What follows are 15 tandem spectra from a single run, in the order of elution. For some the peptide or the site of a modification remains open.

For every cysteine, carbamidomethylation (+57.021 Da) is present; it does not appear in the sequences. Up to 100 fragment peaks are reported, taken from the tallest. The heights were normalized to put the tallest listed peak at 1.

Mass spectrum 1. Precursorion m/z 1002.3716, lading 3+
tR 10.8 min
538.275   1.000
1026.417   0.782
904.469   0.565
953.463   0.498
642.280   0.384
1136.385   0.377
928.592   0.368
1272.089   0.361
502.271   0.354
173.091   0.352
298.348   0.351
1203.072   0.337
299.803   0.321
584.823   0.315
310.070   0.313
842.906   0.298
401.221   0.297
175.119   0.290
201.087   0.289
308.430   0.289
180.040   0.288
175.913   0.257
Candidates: {"AEEGGES[Phospho]EGDAS[Phospho]EKDAKEGGSDGDHPER": "55%"}
Fragment ions:
173.091 → a2
175.119 → y1
201.087 → b2
401.221 → y3
538.275 → y4
642.280 → y12²⁺
1026.417 → y10

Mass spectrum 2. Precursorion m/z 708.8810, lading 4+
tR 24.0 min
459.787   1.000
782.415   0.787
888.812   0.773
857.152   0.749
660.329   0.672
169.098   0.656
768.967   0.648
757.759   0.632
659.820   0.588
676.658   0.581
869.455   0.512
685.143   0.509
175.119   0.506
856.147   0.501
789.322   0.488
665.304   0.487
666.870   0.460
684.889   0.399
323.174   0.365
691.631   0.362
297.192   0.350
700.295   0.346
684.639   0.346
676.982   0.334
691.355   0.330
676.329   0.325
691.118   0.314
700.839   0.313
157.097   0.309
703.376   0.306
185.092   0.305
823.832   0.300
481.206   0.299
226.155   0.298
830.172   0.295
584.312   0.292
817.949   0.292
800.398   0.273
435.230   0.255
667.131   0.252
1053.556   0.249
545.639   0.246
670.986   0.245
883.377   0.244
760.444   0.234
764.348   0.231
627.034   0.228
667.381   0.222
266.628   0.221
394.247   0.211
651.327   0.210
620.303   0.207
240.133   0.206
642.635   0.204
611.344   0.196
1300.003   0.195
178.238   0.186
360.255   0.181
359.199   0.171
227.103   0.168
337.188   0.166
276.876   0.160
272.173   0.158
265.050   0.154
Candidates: {"APPAKPKS[Phospho]PLMPAKPRS[Phospho]PPRPAKPR": "90%"}
Chemical formula: C121H208N38O34P2S; Monoisotopic mass: 2831.4911 Da
Fragment ions:
169.098 → b2
175.119 → y1
272.173 → y2
337.188 → b4
459.787 → y8²⁺
545.639 → y14³⁺
691.118 → y24⁴⁺
768.967 → y14-H3PO4²⁺
817.949 → y14²⁺
888.812 → y23³⁺

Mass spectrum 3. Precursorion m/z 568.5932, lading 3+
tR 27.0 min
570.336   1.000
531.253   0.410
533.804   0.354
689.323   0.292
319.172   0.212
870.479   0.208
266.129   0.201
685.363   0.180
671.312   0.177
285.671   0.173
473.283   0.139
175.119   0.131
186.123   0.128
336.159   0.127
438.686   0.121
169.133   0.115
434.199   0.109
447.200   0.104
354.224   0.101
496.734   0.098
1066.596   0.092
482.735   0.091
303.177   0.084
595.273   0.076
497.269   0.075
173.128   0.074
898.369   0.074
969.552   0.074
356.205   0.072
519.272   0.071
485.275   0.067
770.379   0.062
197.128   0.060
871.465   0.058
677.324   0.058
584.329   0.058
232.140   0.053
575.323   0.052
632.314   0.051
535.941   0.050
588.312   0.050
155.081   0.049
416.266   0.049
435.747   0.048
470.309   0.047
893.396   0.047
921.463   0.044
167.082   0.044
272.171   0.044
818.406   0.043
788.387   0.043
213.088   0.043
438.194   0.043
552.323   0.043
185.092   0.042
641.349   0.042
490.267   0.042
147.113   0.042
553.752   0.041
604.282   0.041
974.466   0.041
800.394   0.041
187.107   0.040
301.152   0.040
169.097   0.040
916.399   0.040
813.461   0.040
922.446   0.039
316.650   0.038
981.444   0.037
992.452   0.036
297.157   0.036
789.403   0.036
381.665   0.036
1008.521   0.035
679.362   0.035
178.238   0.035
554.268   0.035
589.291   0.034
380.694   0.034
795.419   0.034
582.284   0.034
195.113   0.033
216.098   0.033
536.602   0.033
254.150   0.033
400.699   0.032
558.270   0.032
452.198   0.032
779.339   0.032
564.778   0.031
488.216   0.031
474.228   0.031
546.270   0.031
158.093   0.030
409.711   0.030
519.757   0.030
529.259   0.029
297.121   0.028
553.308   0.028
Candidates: {"YKNS[Phospho]LETVGTPDSGR": "90%", "YKNSLET[Phospho]VGTPDSGR": "10%"}
Positional isomers that this scan does not fully resolve.
Chemical formula: C68H111N20O29P; Monoisotopic mass: 1702.7563 Da
Fragment ions, assuming the first:
158.093 → y1-NH3
175.119 → y1
232.140 → y2
266.129 → y5²⁺
316.650 → y6²⁺
319.172 → y3
336.159 → y7-H2O²⁺
409.711 → b7-H3PO4²⁺
434.199 → y4
531.253 → y5
535.941 → prec-H3PO4³⁺
588.312 → b5-H3PO4
671.312 → y7-H2O
689.323 → y7
770.379 → y8-H2O
788.387 → y8
818.406 → b7-H3PO4
898.369 → b7-H2O

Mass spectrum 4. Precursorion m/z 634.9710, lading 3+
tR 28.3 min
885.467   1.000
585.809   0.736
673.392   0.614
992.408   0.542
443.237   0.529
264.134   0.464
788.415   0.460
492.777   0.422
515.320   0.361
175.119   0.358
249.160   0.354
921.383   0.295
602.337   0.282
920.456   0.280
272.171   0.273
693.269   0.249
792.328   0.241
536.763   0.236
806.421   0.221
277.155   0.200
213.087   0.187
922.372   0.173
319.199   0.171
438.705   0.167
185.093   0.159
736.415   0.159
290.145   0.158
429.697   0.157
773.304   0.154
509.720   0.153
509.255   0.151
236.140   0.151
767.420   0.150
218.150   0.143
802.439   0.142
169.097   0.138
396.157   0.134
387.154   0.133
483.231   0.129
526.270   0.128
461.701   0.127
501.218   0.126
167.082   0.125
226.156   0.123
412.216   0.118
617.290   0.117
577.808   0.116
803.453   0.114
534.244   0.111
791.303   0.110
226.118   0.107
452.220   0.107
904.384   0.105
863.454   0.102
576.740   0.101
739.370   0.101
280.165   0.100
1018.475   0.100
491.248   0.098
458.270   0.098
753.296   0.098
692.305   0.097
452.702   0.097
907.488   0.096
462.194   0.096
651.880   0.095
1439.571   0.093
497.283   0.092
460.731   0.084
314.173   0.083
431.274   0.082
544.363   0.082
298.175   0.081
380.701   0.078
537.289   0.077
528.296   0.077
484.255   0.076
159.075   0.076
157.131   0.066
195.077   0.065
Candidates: {"KSHSS[Phospho]PSLNPDASPVTAK": "55%", "KS[Phospho]HSSPSLNPDASPVTAK": "20%", "KSHS[Phospho]SPSLNPDASPVTAK": "20%"}
Positional isomers that this scan does not fully resolve.
Fragment ions, assuming the first:
218.150 → y2
249.160 → y5-H2O²⁺
280.165 → int(PSL-H2O)
298.175 → int(PSL)
319.199 → y3
387.154 → b7-H2O²⁺
396.157 → b7²⁺
412.216 → int(PSLN)
443.237 → y9²⁺
452.702 → b8²⁺
460.731 → b9-H3PO4²⁺
491.248 → y10-H2O²⁺
509.255 → b5-H3PO4
509.720 → b9²⁺
515.320 → y5
673.392 → y7
773.304 → b7-H2O
788.415 → y8
791.303 → b7
806.421 → b8-H3PO4
885.467 → y9
904.384 → b8
920.456 → b9-H3PO4

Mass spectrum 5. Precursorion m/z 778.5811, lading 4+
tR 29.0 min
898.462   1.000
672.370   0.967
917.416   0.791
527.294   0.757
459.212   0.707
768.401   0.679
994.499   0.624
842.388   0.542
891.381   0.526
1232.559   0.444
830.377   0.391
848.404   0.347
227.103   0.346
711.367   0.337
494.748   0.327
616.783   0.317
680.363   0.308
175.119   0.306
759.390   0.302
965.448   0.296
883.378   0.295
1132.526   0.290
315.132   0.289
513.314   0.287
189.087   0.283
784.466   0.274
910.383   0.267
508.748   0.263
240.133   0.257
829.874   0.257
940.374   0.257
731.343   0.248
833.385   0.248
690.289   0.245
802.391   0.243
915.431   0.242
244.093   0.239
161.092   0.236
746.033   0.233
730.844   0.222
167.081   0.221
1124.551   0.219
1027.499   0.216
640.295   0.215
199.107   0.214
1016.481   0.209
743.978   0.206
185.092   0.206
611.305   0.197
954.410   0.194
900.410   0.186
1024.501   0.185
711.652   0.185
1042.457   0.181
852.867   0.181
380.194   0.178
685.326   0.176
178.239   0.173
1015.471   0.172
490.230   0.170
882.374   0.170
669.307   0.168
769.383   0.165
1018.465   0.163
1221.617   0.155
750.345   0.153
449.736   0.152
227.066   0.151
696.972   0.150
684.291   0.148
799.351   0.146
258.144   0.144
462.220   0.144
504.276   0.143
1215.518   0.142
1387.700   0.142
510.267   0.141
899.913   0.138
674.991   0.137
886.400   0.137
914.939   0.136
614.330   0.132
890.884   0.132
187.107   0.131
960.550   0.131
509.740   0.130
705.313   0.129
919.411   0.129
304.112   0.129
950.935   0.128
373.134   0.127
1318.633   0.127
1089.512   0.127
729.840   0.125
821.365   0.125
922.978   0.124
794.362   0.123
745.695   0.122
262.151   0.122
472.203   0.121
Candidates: {"KRLDCEDVTDPSTEHS[Phospho]S[Phospho]PEGPSPGPTR": "60%", "KRLDCEDVTDPST[Phospho]EHSS[Phospho]PEGPSPGPTR": "15%", "KRLDCEDVTDPS[Phospho]TEHSS[Phospho]PEGPSPGPTR": "5%", "KRLDCEDVTDPST[Phospho]EHS[Phospho]SPEGPSPGPTR": "5%"}
Positional isomers that this scan does not fully resolve.
Fragment ions, assuming the first:
175.119 → y1
459.212 → b7²⁺
508.748 → b8²⁺
510.267 → y5-NH3
513.314 → b4
527.294 → y5
614.330 → y6
616.783 → b10²⁺
684.291 → y13-H3PO4²⁺
750.345 → b13-H2O²⁺
768.401 → y8
802.391 → b6
891.381 → y17-H3PO4²⁺
917.416 → b7
940.374 → y17²⁺
994.499 → y10
1016.481 → b8
1215.518 → b10-NH3
1232.559 → b10

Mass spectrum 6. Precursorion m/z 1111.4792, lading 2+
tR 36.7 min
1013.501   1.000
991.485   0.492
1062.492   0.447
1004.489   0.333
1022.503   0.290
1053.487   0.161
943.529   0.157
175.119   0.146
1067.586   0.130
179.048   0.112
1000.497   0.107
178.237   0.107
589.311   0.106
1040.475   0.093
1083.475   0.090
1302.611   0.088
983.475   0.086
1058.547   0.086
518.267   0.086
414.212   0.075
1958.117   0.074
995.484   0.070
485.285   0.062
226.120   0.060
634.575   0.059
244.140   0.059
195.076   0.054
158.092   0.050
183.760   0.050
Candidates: {"SRTS[Phospho]VQT[Phospho]EDDQLIAGQSAR": "35%", "SRT[Phospho]SVQT[Phospho]EDDQLIAGQSAR": "15%", "SRT[Phospho]S[Phospho]VQTEDDQLIAGQSAR": "15%", "S[Phospho]RTSVQT[Phospho]EDDQLIAGQSAR": "10%"}
Positional isomers that this scan does not fully resolve.
Fragment ions, assuming the first:
158.092 → y1-NH3
175.119 → y1
244.140 → b2
414.212 → b4-H3PO4
518.267 → y5
943.529 → y9
1058.547 → y10
1062.492 → prec-H3PO4²⁺

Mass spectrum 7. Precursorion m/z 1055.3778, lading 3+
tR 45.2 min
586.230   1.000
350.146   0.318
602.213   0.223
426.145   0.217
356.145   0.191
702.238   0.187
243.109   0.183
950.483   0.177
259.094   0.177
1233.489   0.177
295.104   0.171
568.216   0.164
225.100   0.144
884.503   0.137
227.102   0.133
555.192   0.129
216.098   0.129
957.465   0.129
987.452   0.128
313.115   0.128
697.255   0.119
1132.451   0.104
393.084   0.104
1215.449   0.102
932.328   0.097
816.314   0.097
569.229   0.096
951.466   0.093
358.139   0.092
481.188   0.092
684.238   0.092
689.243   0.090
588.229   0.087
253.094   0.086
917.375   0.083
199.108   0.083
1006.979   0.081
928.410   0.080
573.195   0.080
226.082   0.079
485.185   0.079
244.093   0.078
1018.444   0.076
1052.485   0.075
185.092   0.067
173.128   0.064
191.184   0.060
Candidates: {"ENS[Phospho]MEEPEEMDSQDAETTNTTEPMDHS": "60%", "ENSMEEPEEMDS[Phospho]QDAETTNTTEPMDHS": "20%"}
Positional isomers that this scan does not fully resolve.
Fragment ions, assuming the first:
199.108 → int(EP-CO)
216.098 → a2
225.100 → y2-H2O
226.082 → b2-H2O
227.102 → int(EP)
243.109 → y2
244.093 → b2
253.094 → int(DH)
259.094 → int(EE)
313.115 → b3-H3PO4
356.145 → int(EEP)
358.139 → y3
393.084 → b3-H2O
481.188 → int(PMDH)
485.185 → int(EEPE)
568.216 → y5-H2O
573.195 → b5-H3PO4
586.230 → y5
602.213 → int(PEEMD)
689.243 → int(PEEMDS)
697.255 → y6-H2O
702.238 → b6-H3PO4
816.314 → y7
917.375 → y8
1132.451 → y10
1233.489 → y11

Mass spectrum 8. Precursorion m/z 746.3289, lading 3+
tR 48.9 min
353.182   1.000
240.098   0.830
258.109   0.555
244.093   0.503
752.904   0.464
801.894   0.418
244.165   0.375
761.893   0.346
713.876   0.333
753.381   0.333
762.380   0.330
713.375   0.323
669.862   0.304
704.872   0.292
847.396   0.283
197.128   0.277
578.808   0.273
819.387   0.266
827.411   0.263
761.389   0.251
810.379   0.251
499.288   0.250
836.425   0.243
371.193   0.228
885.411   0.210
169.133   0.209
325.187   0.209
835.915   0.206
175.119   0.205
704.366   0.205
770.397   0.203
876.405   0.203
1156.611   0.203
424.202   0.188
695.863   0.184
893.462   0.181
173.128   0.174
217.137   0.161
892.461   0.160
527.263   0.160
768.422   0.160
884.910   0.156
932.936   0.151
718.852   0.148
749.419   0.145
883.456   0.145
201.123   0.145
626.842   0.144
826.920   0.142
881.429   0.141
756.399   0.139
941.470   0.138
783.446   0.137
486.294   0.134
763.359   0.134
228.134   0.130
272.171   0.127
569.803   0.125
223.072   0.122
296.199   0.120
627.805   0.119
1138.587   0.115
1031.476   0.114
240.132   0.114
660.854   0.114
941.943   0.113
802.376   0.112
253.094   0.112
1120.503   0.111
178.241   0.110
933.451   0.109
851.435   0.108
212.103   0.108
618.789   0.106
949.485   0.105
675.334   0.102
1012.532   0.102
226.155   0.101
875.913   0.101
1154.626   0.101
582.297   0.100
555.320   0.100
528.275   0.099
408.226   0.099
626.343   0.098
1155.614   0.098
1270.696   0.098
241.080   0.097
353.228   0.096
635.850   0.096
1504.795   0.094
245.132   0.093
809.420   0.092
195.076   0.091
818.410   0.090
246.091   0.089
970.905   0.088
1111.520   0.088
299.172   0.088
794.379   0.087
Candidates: {"EQLMNSS[Phospho]LGSGTASLRS[Phospho]NPK": "40%", "EQLMNSSLGS[Phospho]GTASLRS[Phospho]NPK": "15%", "EQLMNSS[Phospho]LGSGTAS[Phospho]LRSNPK": "10%", "EQLMNSSLGSGT[Phospho]ASLRS[Phospho]NPK": "5%"}
Positional isomers that this scan does not fully resolve.
Fragment ions, assuming the first:
226.155 → y2-H2O
240.098 → b2-H2O
241.080 → b2-NH3
244.165 → y2
258.109 → b2
353.182 → b3-H2O
371.193 → b3
527.263 → y9²⁺
578.808 → y12-H3PO4²⁺
618.789 → y12-H2O²⁺
627.805 → y12²⁺
675.334 → y13-H2O²⁺
718.852 → y14-H3PO4²⁺
783.446 → y7-H3PO4
794.379 → y6
819.387 → y16-H3PO4²⁺
881.429 → y7
884.910 → y17-H3PO4²⁺
885.411 → b8-H3PO4
1156.611 → y12-H3PO4

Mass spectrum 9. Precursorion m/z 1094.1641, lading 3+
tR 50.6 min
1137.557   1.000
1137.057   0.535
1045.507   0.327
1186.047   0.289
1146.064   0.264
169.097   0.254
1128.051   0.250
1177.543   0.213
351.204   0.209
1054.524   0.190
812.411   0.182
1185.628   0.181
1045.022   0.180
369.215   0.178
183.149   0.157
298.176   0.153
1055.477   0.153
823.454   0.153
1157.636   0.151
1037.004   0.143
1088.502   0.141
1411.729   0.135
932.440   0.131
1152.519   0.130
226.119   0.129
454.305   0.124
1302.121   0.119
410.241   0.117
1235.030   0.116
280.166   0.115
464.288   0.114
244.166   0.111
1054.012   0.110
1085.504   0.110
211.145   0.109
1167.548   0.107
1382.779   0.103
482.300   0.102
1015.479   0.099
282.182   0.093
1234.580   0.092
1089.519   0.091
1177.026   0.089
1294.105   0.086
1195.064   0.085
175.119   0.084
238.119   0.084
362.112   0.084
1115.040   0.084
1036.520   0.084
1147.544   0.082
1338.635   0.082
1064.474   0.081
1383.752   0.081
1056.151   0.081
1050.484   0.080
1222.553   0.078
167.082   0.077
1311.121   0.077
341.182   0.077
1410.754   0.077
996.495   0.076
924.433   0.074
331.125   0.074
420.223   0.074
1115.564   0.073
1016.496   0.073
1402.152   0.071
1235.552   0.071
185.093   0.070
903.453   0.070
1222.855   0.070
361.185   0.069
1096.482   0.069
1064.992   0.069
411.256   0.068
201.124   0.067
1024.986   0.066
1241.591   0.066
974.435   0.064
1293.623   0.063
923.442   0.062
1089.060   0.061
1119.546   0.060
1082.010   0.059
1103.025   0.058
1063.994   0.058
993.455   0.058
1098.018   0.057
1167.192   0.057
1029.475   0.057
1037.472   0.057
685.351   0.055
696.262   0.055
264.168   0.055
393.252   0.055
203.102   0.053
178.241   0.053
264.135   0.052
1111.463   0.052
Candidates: {"APISLSQDPS[Phospho]PPLNGSTTSCGPDRRTPS[Phospho]PK": "30%", "APISLSQDPSPPLNGSTTSCGPDRRT[Phospho]PS[Phospho]PK": "25%", "APISLSQDPS[Phospho]PPLNGSTTSCGPDRRT[Phospho]PSPK": "10%"}
Positional isomers that this scan does not fully resolve.
Fragment ions, assuming the first:
169.097 → b2
244.166 → y2
264.168 → b3-H2O
282.182 → b3
351.204 → b4-H2O
369.215 → b4
410.241 → y4-H3PO4
454.305 → a5
464.288 → b5-H2O
482.300 → b5
812.411 → b8
903.453 → y7-H2O
1054.012 → y20-H3PO4²⁺
1088.502 → prec-NH3³⁺
1103.025 → y20²⁺
1186.047 → y22-H3PO4²⁺
1235.030 → y22²⁺

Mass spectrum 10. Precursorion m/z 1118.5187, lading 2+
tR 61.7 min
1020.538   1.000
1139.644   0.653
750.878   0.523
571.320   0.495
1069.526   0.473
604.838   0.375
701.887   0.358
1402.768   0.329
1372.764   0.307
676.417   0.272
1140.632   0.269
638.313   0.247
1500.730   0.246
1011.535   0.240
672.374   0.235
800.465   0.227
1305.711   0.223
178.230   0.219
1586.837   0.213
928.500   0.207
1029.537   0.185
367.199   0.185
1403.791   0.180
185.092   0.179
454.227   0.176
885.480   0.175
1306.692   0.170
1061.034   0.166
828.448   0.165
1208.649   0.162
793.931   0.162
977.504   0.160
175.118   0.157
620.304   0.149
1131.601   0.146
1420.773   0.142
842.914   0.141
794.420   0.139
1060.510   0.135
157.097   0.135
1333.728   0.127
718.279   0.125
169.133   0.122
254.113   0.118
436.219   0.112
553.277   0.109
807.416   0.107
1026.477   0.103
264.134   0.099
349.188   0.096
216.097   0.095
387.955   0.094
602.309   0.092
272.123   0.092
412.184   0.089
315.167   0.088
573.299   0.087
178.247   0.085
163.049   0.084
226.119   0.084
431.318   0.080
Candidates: {"SPSLS[Phospho]PSPPS[Phospho]PIEKTPLGER": "98%"}
Chemical formula: C91H152N24O37P2; Monoisotopic mass: 2235.0225 Da
Fragment ions:
157.097 → a2
175.118 → y1
185.092 → b2
254.113 → b3-H2O
272.123 → b3
367.199 → b4-H2O
454.227 → b5-H3PO4
571.320 → y5
604.838 → y11-H3PO4²⁺
638.313 → b7-H3PO4
672.374 → y6
701.887 → y13-H3PO4²⁺
718.279 → b7-H2O
750.878 → y13²⁺
793.931 → y15-H3PO4²⁺
800.465 → y7
842.914 → y15²⁺
977.504 → y18-H3PO4²⁺
1026.477 → y18²⁺
1069.526 → prec-H3PO4²⁺
1139.644 → y10
1208.649 → y11-H3PO4
1305.711 → y12-H3PO4
1402.768 → y13-H3PO4
1500.730 → y13
1586.837 → y15-H3PO4

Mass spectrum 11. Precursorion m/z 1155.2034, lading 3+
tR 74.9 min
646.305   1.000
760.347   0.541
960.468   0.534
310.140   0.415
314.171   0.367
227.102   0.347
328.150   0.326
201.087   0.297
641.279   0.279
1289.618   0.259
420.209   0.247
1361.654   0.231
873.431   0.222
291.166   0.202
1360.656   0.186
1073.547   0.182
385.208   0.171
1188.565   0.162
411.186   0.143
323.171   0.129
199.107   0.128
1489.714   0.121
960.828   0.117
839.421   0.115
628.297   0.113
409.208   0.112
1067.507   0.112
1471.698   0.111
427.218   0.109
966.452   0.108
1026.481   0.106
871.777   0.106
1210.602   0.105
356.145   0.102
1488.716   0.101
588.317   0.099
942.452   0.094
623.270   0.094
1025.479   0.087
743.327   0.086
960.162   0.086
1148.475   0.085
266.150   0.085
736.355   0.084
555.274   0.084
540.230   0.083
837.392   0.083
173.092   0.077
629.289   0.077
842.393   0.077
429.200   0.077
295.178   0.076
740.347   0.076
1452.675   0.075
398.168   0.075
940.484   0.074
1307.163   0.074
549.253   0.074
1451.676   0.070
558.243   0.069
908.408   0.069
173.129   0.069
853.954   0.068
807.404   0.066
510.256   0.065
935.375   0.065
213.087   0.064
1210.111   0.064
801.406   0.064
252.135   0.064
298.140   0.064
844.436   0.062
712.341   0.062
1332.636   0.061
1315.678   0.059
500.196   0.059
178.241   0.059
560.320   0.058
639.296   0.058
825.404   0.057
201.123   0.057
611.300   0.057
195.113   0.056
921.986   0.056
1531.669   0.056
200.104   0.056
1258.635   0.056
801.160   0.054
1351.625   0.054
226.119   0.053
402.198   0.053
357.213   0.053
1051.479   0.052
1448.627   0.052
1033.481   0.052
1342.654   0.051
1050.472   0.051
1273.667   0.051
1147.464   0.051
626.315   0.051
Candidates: {"AELAPETTET[Phospho]PVETPETVQATDLSLNPEEGSK": "40%", "AELAPETT[Phospho]ETPVETPETVQATDLSLNPEEGSK": "25%", "AELAPETTETPVET[Phospho]PETVQATDLSLNPEEGSK": "15%", "AELAPET[Phospho]TETPVETPETVQATDLSLNPEEGSK": "10%"}
Positional isomers that this scan does not fully resolve.
Fragment ions, assuming the first:
173.092 → a2
173.129 → int(TV-CO)
199.107 → int(TP)
200.104 → int(QA)
201.087 → b2
201.123 → int(TV)
227.102 → int(PE)
291.166 → y3
298.140 → int(APE)
310.140 → int(PET-H2O)
314.171 → b3
328.150 → int(PET)
356.145 → int(PEE)
357.213 → a4
385.208 → b4
402.198 → y4-H2O
420.209 → y4
427.218 → int(PVET)
429.200 → int(PETT)
500.196 → int(PEEGS)
549.253 → y5
555.274 → int(PETVQ)
558.243 → int(PETTE)
611.300 → b6
626.315 → int(PETVQA)
628.297 → y6-H2O
646.305 → y6
736.355 → y14-NH3²⁺
743.327 → y7-NH3
760.347 → y7
873.431 → y8
960.468 → y9
1025.479 → b10-H3PO4
1026.481 → b10-H3PO4 iso1
1073.547 → y10
1188.565 → y11
1289.618 → y12
1342.654 → y13-H2O
1360.656 → y13
1361.654 → y13 iso1
1448.627 → b13
1451.676 → b14-H3PO4
1452.675 → b14-H3PO4 iso1
1471.698 → y14-NH3
1488.716 → y14
1489.714 → y14 iso1
1531.669 → b14-H2O

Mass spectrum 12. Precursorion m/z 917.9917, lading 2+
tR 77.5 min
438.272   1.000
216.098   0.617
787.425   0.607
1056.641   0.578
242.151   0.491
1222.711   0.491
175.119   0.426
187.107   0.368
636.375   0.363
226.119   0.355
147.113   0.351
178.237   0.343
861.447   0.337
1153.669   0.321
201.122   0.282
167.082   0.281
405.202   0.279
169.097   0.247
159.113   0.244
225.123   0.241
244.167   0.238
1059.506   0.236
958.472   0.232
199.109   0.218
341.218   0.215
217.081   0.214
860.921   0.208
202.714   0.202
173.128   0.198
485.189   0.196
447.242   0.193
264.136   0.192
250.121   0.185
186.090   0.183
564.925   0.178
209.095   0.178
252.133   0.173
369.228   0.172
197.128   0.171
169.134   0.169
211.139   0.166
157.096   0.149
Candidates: {"SVSQLPS[Phospho]PPLLPTPPPK": "95%"}
Chemical formula: C82H136N19O26P; Monoisotopic mass: 1833.9642 Da
Fragment ions:
147.113 → y1
159.113 → a2
169.097 → b2-H2O
187.107 → b2
244.167 → y2
341.218 → y3
438.272 → y4
636.375 → y6
1056.641 → y10
1222.711 → y12-H3PO4

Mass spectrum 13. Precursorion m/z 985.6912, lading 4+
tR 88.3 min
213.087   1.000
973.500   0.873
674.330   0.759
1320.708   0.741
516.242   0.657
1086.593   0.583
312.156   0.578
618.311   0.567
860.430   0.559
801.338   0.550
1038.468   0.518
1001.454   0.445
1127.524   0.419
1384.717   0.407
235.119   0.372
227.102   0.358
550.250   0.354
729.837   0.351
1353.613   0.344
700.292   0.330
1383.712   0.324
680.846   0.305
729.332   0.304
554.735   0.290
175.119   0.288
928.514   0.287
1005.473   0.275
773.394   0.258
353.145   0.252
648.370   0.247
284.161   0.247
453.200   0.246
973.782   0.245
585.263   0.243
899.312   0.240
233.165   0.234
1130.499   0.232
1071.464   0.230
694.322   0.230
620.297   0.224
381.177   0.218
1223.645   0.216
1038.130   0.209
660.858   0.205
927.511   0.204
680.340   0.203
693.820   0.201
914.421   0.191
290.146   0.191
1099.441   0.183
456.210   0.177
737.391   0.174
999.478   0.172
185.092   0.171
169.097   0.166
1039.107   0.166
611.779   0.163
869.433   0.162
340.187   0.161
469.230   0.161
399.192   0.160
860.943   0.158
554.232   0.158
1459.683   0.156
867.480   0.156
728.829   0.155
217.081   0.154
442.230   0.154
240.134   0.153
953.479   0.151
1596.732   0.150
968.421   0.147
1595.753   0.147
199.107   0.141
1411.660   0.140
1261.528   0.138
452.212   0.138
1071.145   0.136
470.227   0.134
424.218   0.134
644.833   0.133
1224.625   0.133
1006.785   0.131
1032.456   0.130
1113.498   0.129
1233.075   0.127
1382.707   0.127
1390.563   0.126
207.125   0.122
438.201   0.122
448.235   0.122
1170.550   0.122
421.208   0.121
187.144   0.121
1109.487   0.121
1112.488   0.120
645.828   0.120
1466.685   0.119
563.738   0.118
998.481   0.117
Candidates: {"FLPDVS[Phospho]APPPEEPHSDS[Phospho]EGAGSGAQPHLLSVPELCR": "50%", "FLPDVS[Phospho]APPPEEPHS[Phospho]DSEGAGSGAQPHLLSVPELCR": "25%", "FLPDVSAPPPEEPHS[Phospho]DS[Phospho]EGAGSGAQPHLLSVPELCR": "10%"}
Positional isomers that this scan does not fully resolve.
Fragment ions, assuming the first:
175.119 → y1
233.165 → a2
284.161 → int(SVP)
312.156 → int(PDV)
340.187 → int(PEL)
421.208 → int(PPPE)
448.235 → y3
453.200 → int(PPEE)
550.250 → int(PPPEE)
660.858 → y11²⁺
674.330 → y5
773.394 → y6
860.430 → y7
860.943 → y16²⁺
973.500 → y8
1086.593 → y9
1130.499 → y21²⁺
1223.645 → y10
1261.528 → b25-H3PO4²⁺
1320.708 → y11

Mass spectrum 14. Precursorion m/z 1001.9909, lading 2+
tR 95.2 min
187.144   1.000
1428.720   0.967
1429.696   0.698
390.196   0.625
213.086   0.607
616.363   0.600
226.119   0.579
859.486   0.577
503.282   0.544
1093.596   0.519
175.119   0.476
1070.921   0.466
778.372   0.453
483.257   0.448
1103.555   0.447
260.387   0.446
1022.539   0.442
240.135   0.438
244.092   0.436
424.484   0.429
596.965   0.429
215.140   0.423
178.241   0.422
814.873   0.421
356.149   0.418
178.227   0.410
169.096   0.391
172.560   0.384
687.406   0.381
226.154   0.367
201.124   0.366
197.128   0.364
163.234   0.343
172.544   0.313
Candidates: {"TIS[Phospho]AQDTLAYATALLNEK": "60%", "T[Phospho]ISAQDTLAYATALLNEK": "25%", "TISAQDT[Phospho]LAYATALLNEK": "15%"}
Positional isomers that this scan does not fully resolve.
Fragment ions, assuming the first:
187.144 → a2
197.128 → b2-H2O
215.140 → b2
390.196 → y3
483.257 → b5-H3PO4
503.282 → y4
616.363 → y5
687.406 → y6
859.486 → y8
1022.539 → y9
1093.596 → y10

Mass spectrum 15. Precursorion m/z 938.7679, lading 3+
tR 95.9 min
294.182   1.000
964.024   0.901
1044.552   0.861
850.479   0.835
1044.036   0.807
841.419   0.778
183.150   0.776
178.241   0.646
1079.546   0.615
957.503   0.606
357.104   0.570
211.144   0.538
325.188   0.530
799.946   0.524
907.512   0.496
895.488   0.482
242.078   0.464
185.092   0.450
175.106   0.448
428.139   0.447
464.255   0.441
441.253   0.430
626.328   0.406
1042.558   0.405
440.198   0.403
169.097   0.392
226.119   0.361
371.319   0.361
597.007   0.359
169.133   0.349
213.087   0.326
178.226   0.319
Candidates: {"T[Phospho]TSGDDACNLTSFRPATLTVANFFK": "50%", "TT[Phospho]SGDDACNLTSFRPATLTVANFFK": "30%", "TTS[Phospho]GDDACNLTSFRPATLTVANFFK": "10%"}
Positional isomers that this scan does not fully resolve.
Fragment ions, assuming the first:
185.092 → b2-H3PO4
294.182 → y2
441.253 → y3
626.328 → y5
799.946 → y14²⁺
964.024 → y17²⁺
1044.036 → y18²⁺
1079.546 → y19²⁺

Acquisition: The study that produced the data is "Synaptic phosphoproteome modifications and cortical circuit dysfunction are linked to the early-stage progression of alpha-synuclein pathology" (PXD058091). The sample material stems from Mus musculus. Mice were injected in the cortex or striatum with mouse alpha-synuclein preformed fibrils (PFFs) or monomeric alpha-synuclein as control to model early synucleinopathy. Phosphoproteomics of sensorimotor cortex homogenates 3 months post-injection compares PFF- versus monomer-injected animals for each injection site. Sample conditions: strain: C57; material: sensorimotor cortex homogenate; treatment: monomeric alpha-synuclein (control); time: 3 months post-injection; extract: phosphopeptide enrichment (PolyMAC). Proteolysis: trypsin. These are HCD spectra acquired on Orbitrap Fusion Lumos.